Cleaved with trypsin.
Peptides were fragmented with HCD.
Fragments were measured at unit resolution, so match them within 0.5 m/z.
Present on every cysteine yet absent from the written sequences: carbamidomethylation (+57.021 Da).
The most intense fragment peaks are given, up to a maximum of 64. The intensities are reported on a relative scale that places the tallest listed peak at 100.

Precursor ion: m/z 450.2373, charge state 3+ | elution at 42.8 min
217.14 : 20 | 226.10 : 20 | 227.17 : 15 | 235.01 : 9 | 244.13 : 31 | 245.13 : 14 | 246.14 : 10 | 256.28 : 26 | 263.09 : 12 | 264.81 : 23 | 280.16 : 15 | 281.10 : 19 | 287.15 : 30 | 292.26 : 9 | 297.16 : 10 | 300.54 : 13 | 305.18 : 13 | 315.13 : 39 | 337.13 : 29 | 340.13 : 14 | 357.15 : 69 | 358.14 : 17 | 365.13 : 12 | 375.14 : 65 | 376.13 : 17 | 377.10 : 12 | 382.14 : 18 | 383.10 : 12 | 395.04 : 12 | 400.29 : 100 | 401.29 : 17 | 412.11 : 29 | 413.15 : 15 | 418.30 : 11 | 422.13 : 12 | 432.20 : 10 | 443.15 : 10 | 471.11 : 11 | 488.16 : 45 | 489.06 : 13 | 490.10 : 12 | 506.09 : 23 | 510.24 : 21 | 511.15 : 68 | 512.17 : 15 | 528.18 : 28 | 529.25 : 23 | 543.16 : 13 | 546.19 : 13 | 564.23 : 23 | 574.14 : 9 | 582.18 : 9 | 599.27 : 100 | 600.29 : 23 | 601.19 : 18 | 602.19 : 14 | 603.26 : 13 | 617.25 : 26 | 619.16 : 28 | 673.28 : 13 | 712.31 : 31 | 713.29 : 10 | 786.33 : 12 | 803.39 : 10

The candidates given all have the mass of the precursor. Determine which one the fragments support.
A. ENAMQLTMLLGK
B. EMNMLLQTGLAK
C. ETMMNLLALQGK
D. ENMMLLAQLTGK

Which one? D, ENMMLLAQLTGK.

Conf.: 99%
Explained peaks: 375.14 [b3], 488.16 [y9²⁺ or b4-H2O], 244.13 [b2], 287.15 [y3-H2O], 619.16 [b5], 617.25 [y6], 506.09 [b4], 376.13 [b3 13C], 305.18 [y3], 546.19 [y5], 422.13 [y8²⁺], 418.30 [y4], 803.39 [b7]